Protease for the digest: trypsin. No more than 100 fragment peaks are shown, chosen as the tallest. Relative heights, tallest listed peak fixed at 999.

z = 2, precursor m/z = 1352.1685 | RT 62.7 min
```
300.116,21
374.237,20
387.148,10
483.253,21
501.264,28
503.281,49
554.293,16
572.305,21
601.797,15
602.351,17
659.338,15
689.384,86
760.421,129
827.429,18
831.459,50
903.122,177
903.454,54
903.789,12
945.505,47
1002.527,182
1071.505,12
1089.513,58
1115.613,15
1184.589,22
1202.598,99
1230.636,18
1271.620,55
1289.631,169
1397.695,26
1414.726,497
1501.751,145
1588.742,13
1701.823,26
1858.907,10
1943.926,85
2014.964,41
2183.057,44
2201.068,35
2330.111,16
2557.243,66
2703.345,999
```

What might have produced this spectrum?
ATGASIASSVDELSPSDLGNAASVEQVK
Assignment confidence: firm

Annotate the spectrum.
374.237 [y_3]; 483.253 [b_6-18]; 501.264 [b_6]; 503.281 [y_4]; 554.293 [b_7-18]; 572.305 [b_7]; 602.351 [y_5]; 659.338 [b_8]; 689.384 [y_6]; 760.421 [y_7]; 827.429 [b_10-18]; 831.459 [y_8]; 945.505 [y_9]; 1002.527 [y_10]; 1071.505 [b_12-18]; 1089.513 [b_12]; 1115.613 [y_11]; 1184.589 [b_13-18]; 1202.598 [b_13]; 1230.636 [y_12]; 1271.620 [b_14-18]; 1289.631 [b_14]; 1397.695 [y_14-17]; 1414.726 [y_14]; 1501.751 [y_15]; 1588.742 [b_17]; 1701.823 [b_18]; 1858.907 [y_18]; 1943.926 [b_21]; 2014.964 [b_22]; 2183.057 [b_24-18]; 2201.068 [b_24]; 2330.111 [b_25]; 2557.243 [b_27]; 2703.345 [parent]

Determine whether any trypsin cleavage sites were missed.
No.